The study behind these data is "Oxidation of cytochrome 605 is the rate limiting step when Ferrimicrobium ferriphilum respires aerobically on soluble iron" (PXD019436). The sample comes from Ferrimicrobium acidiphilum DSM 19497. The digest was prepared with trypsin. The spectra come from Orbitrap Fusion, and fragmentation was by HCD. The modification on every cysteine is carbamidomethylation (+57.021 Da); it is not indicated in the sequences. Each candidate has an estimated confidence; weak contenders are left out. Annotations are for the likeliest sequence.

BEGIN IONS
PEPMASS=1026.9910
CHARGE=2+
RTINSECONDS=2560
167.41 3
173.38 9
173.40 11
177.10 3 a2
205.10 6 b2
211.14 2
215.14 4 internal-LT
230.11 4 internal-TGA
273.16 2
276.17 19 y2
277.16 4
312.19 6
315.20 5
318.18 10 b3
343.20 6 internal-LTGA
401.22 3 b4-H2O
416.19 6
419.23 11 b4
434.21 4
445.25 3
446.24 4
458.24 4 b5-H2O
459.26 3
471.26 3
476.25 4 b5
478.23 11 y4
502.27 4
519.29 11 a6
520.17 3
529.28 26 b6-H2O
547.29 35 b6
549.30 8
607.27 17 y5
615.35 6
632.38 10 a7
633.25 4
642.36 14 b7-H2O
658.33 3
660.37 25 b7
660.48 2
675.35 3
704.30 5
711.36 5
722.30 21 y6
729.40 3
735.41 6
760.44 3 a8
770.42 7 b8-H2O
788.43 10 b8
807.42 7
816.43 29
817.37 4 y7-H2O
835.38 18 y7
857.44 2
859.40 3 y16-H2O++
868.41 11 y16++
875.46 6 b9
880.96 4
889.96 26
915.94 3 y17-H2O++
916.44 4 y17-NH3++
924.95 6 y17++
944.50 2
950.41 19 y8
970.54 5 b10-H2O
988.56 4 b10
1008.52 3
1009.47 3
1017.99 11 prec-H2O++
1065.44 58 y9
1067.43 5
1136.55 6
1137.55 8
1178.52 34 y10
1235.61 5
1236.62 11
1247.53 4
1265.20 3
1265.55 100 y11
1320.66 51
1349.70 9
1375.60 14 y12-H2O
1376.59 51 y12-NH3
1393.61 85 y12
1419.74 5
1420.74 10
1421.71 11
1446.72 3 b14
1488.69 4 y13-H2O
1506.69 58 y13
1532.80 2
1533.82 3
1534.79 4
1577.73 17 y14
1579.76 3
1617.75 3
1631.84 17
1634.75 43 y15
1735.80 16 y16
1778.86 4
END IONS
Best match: GFLTGAIQSIDDLDESDTR (confidence 99%)
PTMs: none | Molecular formula: C86H137N23O35 | Theoretical neutral mass: 2051.9647 Da | Mass error: +1.3 ppm | Share of listed intensity explained: 70% | Cleavages seen: 15 of 18 | Residues whose order the peaks leave open: G1-F2, S16-D17, T18-R19